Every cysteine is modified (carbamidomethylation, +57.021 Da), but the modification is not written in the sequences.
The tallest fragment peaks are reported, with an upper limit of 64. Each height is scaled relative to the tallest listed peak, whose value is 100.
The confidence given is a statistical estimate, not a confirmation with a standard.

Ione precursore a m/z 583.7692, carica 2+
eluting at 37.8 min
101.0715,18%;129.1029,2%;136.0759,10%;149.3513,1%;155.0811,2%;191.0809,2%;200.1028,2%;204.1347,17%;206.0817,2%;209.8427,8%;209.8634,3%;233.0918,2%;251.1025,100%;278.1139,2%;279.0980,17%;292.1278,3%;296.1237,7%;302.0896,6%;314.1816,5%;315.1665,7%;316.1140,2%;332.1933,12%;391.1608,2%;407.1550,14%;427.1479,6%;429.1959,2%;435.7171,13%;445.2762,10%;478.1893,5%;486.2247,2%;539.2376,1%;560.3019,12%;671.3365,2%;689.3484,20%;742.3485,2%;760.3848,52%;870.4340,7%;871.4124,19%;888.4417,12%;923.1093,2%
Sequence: DYQAEDLQGK, secure, 99%
Modified residues: none
Molecular formula: C49H75N13O20
Monoisotopic mass: 1165.5251 Da
Mass error: -1.1 ppm
Cleavages seen: 7 of 9
Protein match: Trigger factor (tig, A0A3S6QQN0)
Location: 222-231
Observed mass: 1165.524 Da
Peak identities: 101.0715 [immonium Q]; 129.1029 [y1-H2O]; 136.0759 [immonium Y]; 200.1028 [internal QA]; 204.1347 [y2]; 251.1025 [a2]; 279.0980 [b2]; 292.1278 [internal YQ]; 314.1816 [y3-H2O]; 315.1665 [y3-NH3]; 316.1140 [internal AED]; 332.1933 [y3]; 407.1550 [b3]; 429.1959 [internal AEDL]; 435.7171 [y8-H2O++]; 445.2762 [y4]; 478.1893 [b4]; 560.3019 [y5]; 671.3365 [y6-H2O]; 689.3484 [y6]; 760.3848 [y7]; 870.4340 [y8-H2O]; 871.4124 [y8-NH3]; 888.4417 [y8]

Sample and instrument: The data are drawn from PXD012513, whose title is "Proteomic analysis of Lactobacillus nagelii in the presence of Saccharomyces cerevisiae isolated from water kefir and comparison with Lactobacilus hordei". Recorded for this sample: organism: Liquorilactobacillus hordei; strain: TMW 1.1822; material: whole culture cells; treatment: none (single culture); time: 10 hour; medium: water kefir medium. Peptides were generated by digestion with trypsin. How were the spectra acquired? On Q Exactive HF, using HCD.